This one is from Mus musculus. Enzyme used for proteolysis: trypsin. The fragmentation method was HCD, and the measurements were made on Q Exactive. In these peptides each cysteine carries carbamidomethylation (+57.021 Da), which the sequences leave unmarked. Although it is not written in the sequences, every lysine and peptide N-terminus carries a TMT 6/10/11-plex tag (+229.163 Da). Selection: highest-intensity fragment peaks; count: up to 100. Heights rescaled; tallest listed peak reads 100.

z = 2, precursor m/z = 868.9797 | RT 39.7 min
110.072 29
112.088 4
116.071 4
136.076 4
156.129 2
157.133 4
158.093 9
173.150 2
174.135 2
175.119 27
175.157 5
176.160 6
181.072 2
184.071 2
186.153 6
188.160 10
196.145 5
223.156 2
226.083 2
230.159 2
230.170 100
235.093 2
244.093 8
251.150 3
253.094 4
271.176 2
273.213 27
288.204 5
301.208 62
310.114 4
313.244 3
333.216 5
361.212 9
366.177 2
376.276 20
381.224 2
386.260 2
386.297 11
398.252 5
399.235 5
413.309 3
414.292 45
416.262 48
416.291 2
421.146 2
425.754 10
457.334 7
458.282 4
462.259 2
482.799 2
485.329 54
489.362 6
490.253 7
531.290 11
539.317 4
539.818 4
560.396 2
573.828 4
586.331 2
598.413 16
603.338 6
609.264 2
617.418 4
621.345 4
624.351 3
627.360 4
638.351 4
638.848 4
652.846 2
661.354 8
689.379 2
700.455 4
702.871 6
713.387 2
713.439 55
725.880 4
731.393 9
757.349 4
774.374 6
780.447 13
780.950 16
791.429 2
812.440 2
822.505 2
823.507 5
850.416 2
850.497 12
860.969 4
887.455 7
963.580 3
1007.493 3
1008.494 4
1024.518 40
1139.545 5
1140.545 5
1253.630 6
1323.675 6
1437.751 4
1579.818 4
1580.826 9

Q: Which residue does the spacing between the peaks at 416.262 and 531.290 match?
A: The gap amounts to 115.028; the matching residue is aspartate (D) at residue mass 115.027.

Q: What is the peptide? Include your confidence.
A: ALAIDHLNEDQLR, very high

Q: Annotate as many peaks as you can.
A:
| m/z | ion |
|---|---|
| 175.119 | y(1) |
| 288.204 | y(2) |
| 416.262 | y(3) |
| 531.290 | y(4) |
| 774.374 | y(6) |
| 887.455 | y(7) |
| 1024.518 | y(8) |
| 1139.545 | y(9) |
| 1323.675 | y(11) |
| 301.208 | b(1) |
| 414.292 | b(2) |
| 485.329 | b(3) |
| 598.413 | b(4) |
| 713.439 | b(5) |
| 850.497 | b(6) |
| 425.754 | b(6)^2+ |
| 963.580 | b(7) |
| 539.317 | b(8)^2+ |
| 661.354 | b(10)^2+ |
| 158.093 | y(1)-NH3 |
| 271.176 | y(2)-NH3 |
| 398.252 | y(3)-H2O |
| 399.235 | y(3)-NH3 |
| 757.349 | y(6)-NH3 |
| 1007.493 | y(8)-NH3 |
| 273.213 | a(1) |
| 386.297 | a(2) |
| 457.334 | a(3) |
| 822.505 | a(6) |
| 223.156 | int. HL-CO |
| 226.083 | int. NE-H2O |
| 244.093 | int. NE |
| 251.150 | int. HL |
| 253.094 | int. DH |
| 366.177 | int. IDH |
| 110.072 | Imm-H |
| 112.088 | Imm-R-NH3 |
| 230.170 | tag ion |
| 539.818 | b(8)^2+ iso1 |
| 1008.494 | y(8)-NH3 iso1 |
| 1140.545 | y(9) iso1 |

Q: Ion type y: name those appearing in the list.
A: y1, y2, y3, y4, y6, y7, y8, y9 and y11.

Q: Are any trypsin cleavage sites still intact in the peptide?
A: Missed sites: 0.

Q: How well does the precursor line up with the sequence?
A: The error is +1.6 ppm, given a calculated m/z of 868.9783.

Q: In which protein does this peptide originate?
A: Troponin T, cardiac muscle (Tnnt2, P50752), residues 231 to 243.